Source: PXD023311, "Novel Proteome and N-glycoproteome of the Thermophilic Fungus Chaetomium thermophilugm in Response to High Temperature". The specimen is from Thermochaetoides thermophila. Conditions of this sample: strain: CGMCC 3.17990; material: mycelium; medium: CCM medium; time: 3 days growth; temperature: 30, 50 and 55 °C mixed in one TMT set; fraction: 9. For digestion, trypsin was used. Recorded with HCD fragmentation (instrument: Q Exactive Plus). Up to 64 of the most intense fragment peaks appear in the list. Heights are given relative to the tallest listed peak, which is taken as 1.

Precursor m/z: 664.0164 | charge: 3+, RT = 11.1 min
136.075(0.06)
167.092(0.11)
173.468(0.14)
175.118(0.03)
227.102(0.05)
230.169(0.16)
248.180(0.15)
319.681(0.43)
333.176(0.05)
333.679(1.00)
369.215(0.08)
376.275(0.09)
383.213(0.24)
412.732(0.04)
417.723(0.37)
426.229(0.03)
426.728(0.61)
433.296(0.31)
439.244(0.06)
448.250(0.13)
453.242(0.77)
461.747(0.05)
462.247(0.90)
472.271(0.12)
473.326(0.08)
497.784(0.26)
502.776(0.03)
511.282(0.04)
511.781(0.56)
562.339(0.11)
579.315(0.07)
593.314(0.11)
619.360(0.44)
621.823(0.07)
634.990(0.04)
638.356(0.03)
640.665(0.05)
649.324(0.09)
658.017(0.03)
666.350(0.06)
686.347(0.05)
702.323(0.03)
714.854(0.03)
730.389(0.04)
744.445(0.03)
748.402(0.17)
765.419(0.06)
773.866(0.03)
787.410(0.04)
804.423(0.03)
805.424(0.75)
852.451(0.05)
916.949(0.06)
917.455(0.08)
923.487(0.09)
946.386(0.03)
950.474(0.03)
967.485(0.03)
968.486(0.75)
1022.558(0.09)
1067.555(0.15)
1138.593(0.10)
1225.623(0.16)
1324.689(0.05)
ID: (tmt)-GQGH(cam)VSAVYGEGEGK(tmt)
Probability correct: 0.70
Could also be: none of these [0.30]
Interpreted peaks:
136.075 Imm-Y
230.169 intact tag
333.679 b4++
376.275 y1
383.213 b5++
417.723 b6-H2O++
426.728 b6++
433.296 y2
453.242 b7-H2O++
462.247 b7++
472.271 b3
502.776 b8-H2O++
511.781 b8++
562.339 y3
593.314 b9++
619.360 y4
621.823 b10++
638.356 a4
649.324 b4-NH3
658.017 parent-H2O+++
666.350 b4
686.347 b11++
714.854 b12++
730.389 y5-H2O
748.402 y5
765.419 b5
787.410 y6-H2O
805.424 y6
852.451 b6
923.487 b7
950.474 y7-H2O
968.486 y7
1022.558 b8
1067.555 y8
1138.593 y9
1225.623 y10
1324.689 y11